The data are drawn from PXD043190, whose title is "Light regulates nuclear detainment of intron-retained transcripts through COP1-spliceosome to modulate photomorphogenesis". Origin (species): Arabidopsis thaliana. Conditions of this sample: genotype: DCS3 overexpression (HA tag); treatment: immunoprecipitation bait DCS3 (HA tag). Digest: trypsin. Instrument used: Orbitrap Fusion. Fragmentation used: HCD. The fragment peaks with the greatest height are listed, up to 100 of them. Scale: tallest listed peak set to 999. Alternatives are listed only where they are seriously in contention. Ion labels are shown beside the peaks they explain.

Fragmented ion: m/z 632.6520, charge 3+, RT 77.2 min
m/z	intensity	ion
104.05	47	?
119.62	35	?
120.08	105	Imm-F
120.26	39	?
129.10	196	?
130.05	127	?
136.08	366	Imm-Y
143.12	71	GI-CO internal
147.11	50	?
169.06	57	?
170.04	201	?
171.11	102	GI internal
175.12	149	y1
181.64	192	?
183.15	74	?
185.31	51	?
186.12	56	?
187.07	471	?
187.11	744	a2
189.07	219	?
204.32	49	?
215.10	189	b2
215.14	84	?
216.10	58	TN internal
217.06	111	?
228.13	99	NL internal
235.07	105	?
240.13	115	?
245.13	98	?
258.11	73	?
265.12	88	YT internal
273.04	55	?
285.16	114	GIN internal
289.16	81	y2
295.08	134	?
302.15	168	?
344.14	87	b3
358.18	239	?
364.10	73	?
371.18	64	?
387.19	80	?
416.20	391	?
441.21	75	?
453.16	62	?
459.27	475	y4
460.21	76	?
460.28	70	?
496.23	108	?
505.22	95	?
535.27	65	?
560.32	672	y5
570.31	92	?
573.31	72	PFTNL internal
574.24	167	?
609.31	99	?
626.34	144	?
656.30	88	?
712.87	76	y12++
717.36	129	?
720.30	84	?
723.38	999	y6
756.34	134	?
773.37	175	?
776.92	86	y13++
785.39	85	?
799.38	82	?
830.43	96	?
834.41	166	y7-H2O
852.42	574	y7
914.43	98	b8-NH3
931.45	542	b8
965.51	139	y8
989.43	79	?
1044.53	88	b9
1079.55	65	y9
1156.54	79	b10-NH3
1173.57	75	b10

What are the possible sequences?
- DVEKPFTNLEYTGINR (0.99)

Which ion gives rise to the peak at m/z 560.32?
mz=560.32; ion=y5; description=the last 5 residues (TGINR), charge 1+

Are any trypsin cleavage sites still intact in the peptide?
No missed cleavages.

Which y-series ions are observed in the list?
y1, y2, y4, y5, y6, y7, y8, y9, y12 and y13.